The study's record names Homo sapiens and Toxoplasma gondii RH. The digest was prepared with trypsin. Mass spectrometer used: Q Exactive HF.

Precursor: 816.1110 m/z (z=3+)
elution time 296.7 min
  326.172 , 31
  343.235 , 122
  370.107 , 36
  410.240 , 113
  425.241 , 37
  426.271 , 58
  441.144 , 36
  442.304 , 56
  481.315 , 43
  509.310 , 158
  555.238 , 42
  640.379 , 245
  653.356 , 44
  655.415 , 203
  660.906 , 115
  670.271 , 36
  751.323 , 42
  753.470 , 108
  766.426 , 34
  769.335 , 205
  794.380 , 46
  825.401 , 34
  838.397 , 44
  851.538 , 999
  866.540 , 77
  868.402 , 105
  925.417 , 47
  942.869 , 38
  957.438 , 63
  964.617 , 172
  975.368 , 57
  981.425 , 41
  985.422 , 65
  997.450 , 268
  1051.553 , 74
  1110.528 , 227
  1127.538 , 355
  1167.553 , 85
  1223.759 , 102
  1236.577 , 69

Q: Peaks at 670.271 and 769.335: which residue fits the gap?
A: The observed gap, 99.064, agrees with the residue mass of valine (V), 99.068.

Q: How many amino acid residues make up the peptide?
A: Its length is 25 residues.

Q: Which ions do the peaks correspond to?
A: {"851.538": "y9", "997.450": "b10", "640.379": "y13++", "1110.528": "b11", "769.335": "b8", "655.415": "y7", "964.617": "y10", "509.310": "internal-PVGGVV", "343.235": "y3", "410.240": "internal-PVGGV", "868.402": "b9", "1167.553": "b12", "1236.577": "b13-H2O", "426.271": "y9++", "442.304": "y4", "751.323": "b8-H2O", "555.238": "b6", "425.241": "internal-PLDV", "670.271": "b7", "326.172": "internal-DPL"}

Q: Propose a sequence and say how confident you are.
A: GDGDPLDVVEIGSEVLPVGGVVPVK 99%

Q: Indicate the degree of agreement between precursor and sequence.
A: By calculation the m/z is 816.1074, which means an error of +4.5 ppm.

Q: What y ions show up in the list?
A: y3, y4, y7, y9, y10 and y13.

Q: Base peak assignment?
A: The peak at m/z 851.538 comes from y9, that is, the last 9 residues (PVGGVVPVK), charge 1+.